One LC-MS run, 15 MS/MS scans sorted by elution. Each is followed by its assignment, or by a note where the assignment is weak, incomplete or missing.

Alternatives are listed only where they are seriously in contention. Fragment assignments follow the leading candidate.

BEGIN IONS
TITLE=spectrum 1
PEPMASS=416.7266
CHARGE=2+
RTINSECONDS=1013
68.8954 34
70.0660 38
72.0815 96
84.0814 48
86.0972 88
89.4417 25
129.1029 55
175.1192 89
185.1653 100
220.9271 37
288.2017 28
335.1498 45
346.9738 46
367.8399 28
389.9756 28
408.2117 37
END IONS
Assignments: no assignments
Proposed sequence: unknown
Measured neutral mass: 831.439 Da

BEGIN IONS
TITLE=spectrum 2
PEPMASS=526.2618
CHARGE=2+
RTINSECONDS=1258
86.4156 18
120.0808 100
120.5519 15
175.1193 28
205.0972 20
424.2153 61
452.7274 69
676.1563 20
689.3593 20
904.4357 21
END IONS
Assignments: 175.1193 (y_1) | 689.3593 (y_5) | 424.2153 (y_7²⁺) | 904.4357 (y_8) | 452.7274 (y_8²⁺) | 205.0972 (b_2) | 120.0808 (imm F)
Proposed sequence: FGSAEQKER - fairly confident
Bonds covered: 4 of 8 | Protein match: 3-sulfinopropanoyl-CoA desulfinase (PA2552, Q9I0T2) | Measured neutral mass: 1050.509 Da

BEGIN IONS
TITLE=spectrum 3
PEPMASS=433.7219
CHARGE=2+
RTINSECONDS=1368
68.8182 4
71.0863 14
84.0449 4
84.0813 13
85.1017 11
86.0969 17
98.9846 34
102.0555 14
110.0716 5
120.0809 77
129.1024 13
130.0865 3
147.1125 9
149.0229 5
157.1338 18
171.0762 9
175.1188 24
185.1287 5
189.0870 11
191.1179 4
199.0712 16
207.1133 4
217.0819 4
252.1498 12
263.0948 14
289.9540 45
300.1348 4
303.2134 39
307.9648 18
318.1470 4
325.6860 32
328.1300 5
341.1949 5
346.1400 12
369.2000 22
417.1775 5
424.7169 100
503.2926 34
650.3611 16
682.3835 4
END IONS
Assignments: 175.1188 (y_1) | 303.2134 (y_2) | 503.2926 (y_4) | 252.1498 (y_4²⁺) | 650.3611 (y_5) | 325.6860 (y_5²⁺) | 369.2000 (y_6²⁺) | 217.0819 (b_2) | 199.0712 (b_2-H2O) | 346.1400 (b_3-H2O) | 417.1775 (b_4-H2O) | 102.0555 (a_1) | 189.0870 (a_2) | 424.7169 (p-H2O²⁺) | 84.0449 (imm E-H2O) | 84.0813 (imm K-NH3) | 120.0809 (imm F)
Proposed sequence: ESFAEKR - leaning
Measured neutral mass: 865.429 Da

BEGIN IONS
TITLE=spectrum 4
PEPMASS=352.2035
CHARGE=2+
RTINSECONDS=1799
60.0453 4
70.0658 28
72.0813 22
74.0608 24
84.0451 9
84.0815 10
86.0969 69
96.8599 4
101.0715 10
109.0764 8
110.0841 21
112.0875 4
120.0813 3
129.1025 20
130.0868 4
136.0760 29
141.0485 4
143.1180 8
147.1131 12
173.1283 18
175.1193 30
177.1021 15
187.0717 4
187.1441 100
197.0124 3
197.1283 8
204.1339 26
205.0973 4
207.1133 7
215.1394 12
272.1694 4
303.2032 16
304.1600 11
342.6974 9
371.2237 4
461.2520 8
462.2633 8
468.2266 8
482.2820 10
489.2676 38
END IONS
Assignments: 147.1131 (y_1) | 204.1339 (y_2) | 303.2032 (y_3) | 489.2676 (y_5) | 215.1394 (b_2) | 129.1025 (y_1-H2O) | 130.0868 (y_1-NH3) | 197.1283 (b_2-H2O) | 74.0608 (a_1) | 187.1441 (a_2) | 187.0717 (int(GE)) | 72.0813 (imm V) | 84.0451 (imm E-H2O) | 84.0815 (imm K-NH3) | 86.0969 (imm L/I)
Proposed sequence: TLGEVGK - leaning
Measured neutral mass: 702.392 Da

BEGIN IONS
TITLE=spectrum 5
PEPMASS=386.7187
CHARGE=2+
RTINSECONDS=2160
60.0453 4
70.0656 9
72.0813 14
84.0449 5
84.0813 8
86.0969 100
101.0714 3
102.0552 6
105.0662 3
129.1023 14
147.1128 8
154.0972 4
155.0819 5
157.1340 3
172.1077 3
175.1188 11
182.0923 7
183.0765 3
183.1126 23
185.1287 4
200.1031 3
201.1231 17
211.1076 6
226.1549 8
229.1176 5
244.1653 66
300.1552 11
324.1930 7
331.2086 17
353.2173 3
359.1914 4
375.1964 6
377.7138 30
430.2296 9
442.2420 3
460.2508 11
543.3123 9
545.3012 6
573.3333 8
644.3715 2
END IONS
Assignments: 175.1188 (y_1) | 331.2086 (y_3) | 460.2508 (y_4) | 573.3333 (y_5) | 644.3715 (y_6) | 200.1031 (b_2) | 442.2420 (y_4-H2O) | 182.0923 (b_2-H2O) | 183.0765 (b_2-NH3) | 101.0714 (a_1) | 172.1077 (a_2) | 377.7138 (p-H2O²⁺) | 157.1340 (int(AL-CO)) | 185.1287 (int(AL)) | 300.1552 (int(LEG)) | 72.0813 (imm V) | 84.0449 (imm E-H2O) | 86.0969 (imm L/I) | 102.0552 (imm E)
Proposed sequence: QALEGVR - fairly confident; EVLADPK at M+1 - doubtful
Different peptides fit this precursor.
Bonds covered: 5 of 6 | Protein match: phosphoenolpyruvate--protein phosphotransferase (ptsP, G3XD36) | Measured neutral mass: 771.423 Da

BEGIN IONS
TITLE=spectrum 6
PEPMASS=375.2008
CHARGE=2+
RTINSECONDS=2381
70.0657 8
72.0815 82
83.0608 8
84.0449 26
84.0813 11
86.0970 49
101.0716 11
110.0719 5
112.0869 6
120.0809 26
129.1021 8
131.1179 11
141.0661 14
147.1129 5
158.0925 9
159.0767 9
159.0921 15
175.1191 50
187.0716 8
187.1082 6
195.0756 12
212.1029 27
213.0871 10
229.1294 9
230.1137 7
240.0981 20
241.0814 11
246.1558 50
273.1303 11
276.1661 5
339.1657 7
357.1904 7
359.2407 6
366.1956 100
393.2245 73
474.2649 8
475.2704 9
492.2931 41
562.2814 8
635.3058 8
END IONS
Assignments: no assignments
Proposed sequence: not identified
Measured neutral mass: 748.387 Da

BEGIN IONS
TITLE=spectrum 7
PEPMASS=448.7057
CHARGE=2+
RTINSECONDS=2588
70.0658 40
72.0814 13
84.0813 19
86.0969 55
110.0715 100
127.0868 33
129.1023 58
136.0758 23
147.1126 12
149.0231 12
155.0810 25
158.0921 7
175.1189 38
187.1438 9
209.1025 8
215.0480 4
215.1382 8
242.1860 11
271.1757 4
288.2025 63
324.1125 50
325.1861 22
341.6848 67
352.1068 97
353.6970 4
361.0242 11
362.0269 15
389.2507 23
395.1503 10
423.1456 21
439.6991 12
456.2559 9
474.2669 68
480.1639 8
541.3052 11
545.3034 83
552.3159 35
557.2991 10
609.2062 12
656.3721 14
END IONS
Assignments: no assignments
Proposed sequence: no reliable match
Measured neutral mass: 895.397 Da

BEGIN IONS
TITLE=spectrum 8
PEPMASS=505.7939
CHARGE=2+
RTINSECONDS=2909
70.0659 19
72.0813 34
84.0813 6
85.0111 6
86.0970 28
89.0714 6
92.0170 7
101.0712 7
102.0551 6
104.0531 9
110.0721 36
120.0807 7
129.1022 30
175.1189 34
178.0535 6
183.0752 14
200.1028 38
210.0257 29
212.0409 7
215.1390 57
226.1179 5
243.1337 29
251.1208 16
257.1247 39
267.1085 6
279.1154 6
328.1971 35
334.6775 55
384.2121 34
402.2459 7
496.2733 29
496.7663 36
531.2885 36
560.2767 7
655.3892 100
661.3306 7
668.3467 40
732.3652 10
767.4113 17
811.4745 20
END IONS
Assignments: 175.1189 (y_1) | 655.3892 (y_6) | 328.1971 (y_6²⁺) | 811.4745 (y_8) | 200.1028 (b_2) | 257.1247 (b_3) | 183.0752 (b_2-NH3) | 70.0659 (imm P) | 72.0813 (imm V) | 86.0970 (imm L/I) | 101.0712 (imm Q)
Proposed sequence: AQGVPAAQIR - doubtful
Measured neutral mass: 1009.573 Da
Likely also present: EIVHELNR, 2+, precursor 505.28. Ions: 243.1337 (b_2) | 402.2459 (y_3) | 531.2885 (y_4) | 668.3467 (y_5) | 767.4113 (y_6)

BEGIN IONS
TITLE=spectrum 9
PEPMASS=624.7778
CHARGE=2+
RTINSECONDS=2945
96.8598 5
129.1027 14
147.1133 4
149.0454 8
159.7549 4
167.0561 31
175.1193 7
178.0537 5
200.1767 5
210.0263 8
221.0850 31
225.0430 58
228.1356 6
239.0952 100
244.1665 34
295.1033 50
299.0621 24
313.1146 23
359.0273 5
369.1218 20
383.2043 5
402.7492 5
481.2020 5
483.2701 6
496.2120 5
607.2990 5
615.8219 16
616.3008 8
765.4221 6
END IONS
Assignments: no assignments
Proposed sequence: unidentified
Measured neutral mass: 1247.541 Da

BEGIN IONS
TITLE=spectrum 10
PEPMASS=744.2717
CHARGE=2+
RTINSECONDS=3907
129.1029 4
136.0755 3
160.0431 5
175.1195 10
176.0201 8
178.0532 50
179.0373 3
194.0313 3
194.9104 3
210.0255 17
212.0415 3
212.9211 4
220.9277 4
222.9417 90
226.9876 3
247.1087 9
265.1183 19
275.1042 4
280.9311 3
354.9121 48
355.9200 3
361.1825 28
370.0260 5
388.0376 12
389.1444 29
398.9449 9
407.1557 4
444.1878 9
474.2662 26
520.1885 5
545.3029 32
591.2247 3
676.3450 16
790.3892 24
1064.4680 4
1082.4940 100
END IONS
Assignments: no assignments
Proposed sequence: no peptide assigned
Measured neutral mass: 1486.529 Da

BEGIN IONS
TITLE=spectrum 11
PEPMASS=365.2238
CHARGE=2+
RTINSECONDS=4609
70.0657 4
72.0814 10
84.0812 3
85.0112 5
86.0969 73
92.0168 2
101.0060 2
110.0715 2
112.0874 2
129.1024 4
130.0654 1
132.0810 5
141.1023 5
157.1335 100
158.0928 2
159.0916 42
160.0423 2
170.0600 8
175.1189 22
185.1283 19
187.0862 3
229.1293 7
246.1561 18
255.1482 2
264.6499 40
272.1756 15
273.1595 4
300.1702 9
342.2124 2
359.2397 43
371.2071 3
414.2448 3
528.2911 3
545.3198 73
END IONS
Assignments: no assignments
Proposed sequence: no peptide assigned
Measured neutral mass: 728.433 Da

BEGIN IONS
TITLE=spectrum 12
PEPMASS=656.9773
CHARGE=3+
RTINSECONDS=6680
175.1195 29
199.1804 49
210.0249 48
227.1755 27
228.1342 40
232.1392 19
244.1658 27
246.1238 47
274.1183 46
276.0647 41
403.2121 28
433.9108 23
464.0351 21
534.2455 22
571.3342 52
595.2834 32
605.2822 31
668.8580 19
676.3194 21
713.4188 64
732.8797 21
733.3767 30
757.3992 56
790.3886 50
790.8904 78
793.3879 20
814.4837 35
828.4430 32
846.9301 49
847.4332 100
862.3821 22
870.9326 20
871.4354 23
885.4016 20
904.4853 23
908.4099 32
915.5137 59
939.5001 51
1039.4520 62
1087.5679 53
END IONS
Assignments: no assignments
Proposed sequence: unknown
Measured neutral mass: 1967.910 Da

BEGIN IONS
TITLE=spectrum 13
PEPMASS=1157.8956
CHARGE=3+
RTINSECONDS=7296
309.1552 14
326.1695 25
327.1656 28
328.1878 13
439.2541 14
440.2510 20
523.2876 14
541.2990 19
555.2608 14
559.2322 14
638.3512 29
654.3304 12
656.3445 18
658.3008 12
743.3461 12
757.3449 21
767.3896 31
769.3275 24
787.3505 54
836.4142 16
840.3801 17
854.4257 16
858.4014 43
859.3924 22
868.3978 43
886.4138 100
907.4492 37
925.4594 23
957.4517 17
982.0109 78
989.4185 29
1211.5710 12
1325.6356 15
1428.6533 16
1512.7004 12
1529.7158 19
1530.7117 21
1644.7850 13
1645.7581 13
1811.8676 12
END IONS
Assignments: no assignments
Proposed sequence: not identified
Measured neutral mass: 3470.665 Da

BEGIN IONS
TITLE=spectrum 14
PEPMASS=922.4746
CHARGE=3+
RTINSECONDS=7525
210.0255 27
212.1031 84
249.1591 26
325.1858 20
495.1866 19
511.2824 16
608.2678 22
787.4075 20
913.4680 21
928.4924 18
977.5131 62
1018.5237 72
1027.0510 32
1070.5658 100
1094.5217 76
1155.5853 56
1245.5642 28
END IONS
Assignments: 1018.5237 (y_9) | 1155.5853 (y_10) | 977.5131 (y_17²⁺) | 1027.0510 (y_18²⁺) | 1070.5658 (y_19²⁺) | 495.1866 (b_5-H2O) | 608.2678 (b_6-H2O) | 212.1031 (int(PN)) | 325.1858 (int(PNL))
Proposed sequence: EGDPNLSVILETLTQHGSQQIMAQR - tentative
Measured neutral mass: 2764.402 Da

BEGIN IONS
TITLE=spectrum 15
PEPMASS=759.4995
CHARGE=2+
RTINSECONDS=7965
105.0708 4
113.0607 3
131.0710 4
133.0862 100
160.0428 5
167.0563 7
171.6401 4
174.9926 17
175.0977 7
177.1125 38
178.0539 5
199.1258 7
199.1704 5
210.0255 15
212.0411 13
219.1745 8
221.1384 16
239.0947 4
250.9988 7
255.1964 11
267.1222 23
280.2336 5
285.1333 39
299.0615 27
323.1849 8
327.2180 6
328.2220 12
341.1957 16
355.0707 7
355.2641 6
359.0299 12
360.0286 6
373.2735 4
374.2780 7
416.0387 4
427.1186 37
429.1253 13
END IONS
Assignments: no assignments
Proposed sequence: none found
Measured neutral mass: 1516.984 Da

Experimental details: The sample is from Pseudomonas aeruginosa PAO1. Recorded for this sample: strain: PAO1; material: cell lysate; medium: iron-starvation medium. Proteolysis: trypsin. Acquisition was done on Q Exactive.